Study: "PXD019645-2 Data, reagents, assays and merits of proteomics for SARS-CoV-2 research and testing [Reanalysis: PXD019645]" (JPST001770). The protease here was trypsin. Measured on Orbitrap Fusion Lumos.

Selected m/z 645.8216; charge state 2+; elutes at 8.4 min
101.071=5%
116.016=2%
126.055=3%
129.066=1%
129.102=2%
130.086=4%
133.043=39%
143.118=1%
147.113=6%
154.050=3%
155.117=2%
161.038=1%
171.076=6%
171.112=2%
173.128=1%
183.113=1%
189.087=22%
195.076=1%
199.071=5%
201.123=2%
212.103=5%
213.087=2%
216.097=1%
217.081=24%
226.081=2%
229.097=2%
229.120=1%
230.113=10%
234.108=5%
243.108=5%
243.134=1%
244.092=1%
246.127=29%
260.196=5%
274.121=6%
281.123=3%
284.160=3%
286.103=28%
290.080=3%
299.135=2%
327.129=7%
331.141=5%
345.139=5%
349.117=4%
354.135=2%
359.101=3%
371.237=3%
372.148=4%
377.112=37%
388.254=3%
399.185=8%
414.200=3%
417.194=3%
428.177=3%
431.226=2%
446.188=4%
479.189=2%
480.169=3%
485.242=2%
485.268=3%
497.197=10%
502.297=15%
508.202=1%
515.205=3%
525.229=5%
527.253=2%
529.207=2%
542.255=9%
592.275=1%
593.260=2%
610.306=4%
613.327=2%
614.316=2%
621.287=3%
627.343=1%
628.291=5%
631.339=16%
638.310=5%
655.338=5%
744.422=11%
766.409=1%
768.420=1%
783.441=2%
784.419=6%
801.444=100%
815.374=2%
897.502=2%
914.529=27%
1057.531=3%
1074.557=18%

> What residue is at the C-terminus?
Lysine [K].

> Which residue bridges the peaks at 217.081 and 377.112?
For a gap of 160.031, the match is cysteine (C) with carbamidomethylation, with residue mass 160.031.

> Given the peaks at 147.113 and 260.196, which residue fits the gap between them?
The gap equals 113.083 and corresponds to leucine or isoleucine (L/I), which has a residue mass of 113.084.

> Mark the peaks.
ion	m/z
y1 +K	147.113
y2 +I	260.196
y3 +Q	388.254
y4 +N	502.297
y5 +E	631.339
y6 +L	744.422
y7 +G	801.444
y8 +I	914.529
y9 +C[+57.0215]	1074.557
b2 +SE	217.081
b3 +C[+57.0215]	377.112
y1-H2O	129.102
y1-NH3	130.086
y4-NH3	485.268
y5-H2O	613.327
y5-NH3	614.316
y7-H2O	783.441
y7-NH3	784.419
y8-NH3	897.502
y9-NH3	1057.531
b2-H2O	199.071
b3-H2O	359.101
b5-H2O	529.207
a2	189.087
a3	349.117
internal IG-CO	143.118
internal IG	171.112
internal EN-CO	216.097
internal EN-H2O	226.081
internal NQ	243.108
internal LE	243.134
internal EN	244.092
internal C[+57.0215]I-CO	246.127
internal C[+57.0215]I	274.121
internal EC[+57.0215]	290.080
internal C[+57.0215]IG	331.141
internal ENQ	372.148
internal GLEN	414.200
immonium Q	101.071
immonium C(cam)	133.043

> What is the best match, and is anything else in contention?
* SEC[+57.0215]IGLENQIK [confident, 99%]

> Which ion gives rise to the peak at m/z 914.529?
The ion y8 gives the peak at m/z 914.529; it corresponds to the last 8 residues (IGLENQIK), charge 1+.

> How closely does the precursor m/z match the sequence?
Error +0.1 ppm vs. calculated m/z 645.8216.

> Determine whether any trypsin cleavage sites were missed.
It has none.

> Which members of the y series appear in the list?
y1, y2, y3, y4, y5, y6, y7, y8 and y9.